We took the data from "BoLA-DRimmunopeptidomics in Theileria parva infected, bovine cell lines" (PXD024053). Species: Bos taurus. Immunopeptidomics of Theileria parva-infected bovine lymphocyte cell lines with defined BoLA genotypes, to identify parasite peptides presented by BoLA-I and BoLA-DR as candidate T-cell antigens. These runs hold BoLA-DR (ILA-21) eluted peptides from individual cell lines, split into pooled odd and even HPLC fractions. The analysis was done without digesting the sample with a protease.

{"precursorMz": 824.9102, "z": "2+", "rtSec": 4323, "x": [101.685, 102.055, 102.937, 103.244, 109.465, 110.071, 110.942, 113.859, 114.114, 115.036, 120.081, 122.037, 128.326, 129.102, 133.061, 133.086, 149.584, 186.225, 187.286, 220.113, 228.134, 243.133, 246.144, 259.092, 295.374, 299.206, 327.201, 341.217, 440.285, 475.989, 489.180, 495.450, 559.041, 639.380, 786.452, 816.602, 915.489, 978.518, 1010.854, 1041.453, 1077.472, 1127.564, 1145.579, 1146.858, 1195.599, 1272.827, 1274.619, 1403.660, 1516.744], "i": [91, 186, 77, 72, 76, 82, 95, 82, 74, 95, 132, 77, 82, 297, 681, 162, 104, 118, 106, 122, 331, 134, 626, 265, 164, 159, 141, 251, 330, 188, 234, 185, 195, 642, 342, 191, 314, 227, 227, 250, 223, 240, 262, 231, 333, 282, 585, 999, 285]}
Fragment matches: 102.055 is imm E, 120.081 is imm F, 129.102 is a2+, 133.061 is y1+, 228.134 is b3+, 243.133 is internal-EL, 246.144 is y2+, 259.092 is internal-EE, 299.206 is a4+, 327.201 is b4+, 341.217 is internal-GAVL, 440.285 is b5+, 489.180 is internal-ETEE, 639.380 is b7+, 786.452 is b8+, 915.489 is b9+, 1127.564 is b11-H2O+, 1145.579 is b11+, 1274.619 is b12+, 1403.660 is b13+, 1516.744 is b14+
ID: VGAVLAQFETEEELN
Estimated confidence: high
PTMs: none
Bond coverage: 10 of 14
Neutral mass: 1647.806 Da
Residues whose order the peaks leave open: V1-A3, A6-Q7, T10-E11